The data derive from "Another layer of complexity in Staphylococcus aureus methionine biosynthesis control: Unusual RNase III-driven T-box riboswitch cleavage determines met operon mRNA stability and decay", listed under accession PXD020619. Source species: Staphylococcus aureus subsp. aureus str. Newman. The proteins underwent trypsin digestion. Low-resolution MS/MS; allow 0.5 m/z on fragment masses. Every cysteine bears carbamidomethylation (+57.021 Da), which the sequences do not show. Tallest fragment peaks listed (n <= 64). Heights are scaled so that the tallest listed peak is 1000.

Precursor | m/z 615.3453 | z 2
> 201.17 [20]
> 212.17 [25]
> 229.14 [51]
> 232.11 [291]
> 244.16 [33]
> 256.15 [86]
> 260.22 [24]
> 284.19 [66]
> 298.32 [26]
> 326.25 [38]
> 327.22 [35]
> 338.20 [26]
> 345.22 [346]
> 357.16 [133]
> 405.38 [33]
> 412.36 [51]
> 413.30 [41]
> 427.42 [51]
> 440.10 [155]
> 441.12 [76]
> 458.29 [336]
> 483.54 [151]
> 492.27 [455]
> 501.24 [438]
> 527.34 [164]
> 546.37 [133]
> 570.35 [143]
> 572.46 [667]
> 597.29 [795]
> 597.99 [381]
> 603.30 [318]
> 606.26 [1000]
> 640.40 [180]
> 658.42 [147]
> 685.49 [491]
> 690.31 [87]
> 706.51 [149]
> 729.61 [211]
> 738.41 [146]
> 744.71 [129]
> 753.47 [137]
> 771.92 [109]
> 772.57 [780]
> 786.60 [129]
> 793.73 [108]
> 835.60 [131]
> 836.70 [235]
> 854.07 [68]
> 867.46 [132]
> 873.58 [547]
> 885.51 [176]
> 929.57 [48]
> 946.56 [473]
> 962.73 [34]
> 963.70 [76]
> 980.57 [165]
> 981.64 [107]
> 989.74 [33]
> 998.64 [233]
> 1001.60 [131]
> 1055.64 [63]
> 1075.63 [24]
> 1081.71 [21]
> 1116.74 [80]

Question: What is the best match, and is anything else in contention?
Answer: IDQTSINLIGR - 99%

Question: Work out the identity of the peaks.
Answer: 606.26 = p-H2O++ | 772.57 = y(7)+ | 572.46 = y(5)+ | 873.58 = y(8)+ | 685.49 = y(6)+ | 501.24 = y(9)++ | 345.22 = y(3)+ | 458.29 = b(4)+ or y(4)+ | 232.11 = y(2)+ | 998.64 = b(9)+ | 640.40 = b(6)-H2O+ | 885.51 = b(8)+ | 980.57 = b(9)-H2O+ | 527.34 = b(5)-H2O+ | 658.42 = b(6)+ | 357.16 = b(3)+ | 867.46 = b(8)-H2O+ | 1001.60 = y(9)+ | 981.64 = b(9)-H2O+ M+1 | 1116.74 = y(10)+ | 1055.64 = b(10)+ | 229.14 = b(2)+ | 212.17 = b(2)-NH3+ | 201.17 = a(2)+

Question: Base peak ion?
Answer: The peak at m/z 606.26 belongs to p-H2O++, i.e. the whole peptide after loss of water.